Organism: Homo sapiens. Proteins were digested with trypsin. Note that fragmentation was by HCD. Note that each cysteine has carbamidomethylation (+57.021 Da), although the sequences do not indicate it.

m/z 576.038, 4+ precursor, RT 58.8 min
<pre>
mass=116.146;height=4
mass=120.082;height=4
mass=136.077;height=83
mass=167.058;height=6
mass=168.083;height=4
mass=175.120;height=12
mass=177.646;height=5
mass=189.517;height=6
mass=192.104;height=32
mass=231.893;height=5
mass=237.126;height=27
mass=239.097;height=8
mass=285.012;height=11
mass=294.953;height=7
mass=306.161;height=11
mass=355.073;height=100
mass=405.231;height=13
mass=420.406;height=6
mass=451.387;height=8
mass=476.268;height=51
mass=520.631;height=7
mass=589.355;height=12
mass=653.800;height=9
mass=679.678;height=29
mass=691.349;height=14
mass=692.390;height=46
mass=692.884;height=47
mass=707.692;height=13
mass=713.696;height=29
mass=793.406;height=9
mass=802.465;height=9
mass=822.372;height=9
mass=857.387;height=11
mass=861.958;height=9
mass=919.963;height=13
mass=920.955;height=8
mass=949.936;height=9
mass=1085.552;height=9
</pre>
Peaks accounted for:
- 175.120: y1
- 306.161: y2
- 405.231: y3
- 476.268: y4
- 589.355: y5
- 802.465: y8
- 692.390: y12 2+
- 793.406: y14 2+
- 861.958: y15 2+
- 679.678: y18 3+
- 237.126: a2
- 136.077: imm(Y)
Call: YTAQDHSDYRYVAAALAVMR
Assignment confidence: 0.99
Monoisotopic mass: 2300.1008 Da
Share of listed intensity explained: 45%
Backbone bonds with an ion: 10 of 19
Source protein: Rho guanine nucleotide exchange factor 9 (ARHGEF9, O43307)
Position in protein: 259-278
Precursor neutral mass: 2300.123 Da
Stretches of unproven order: Y1-T2, A3-D5, S7-D8, Y9-V12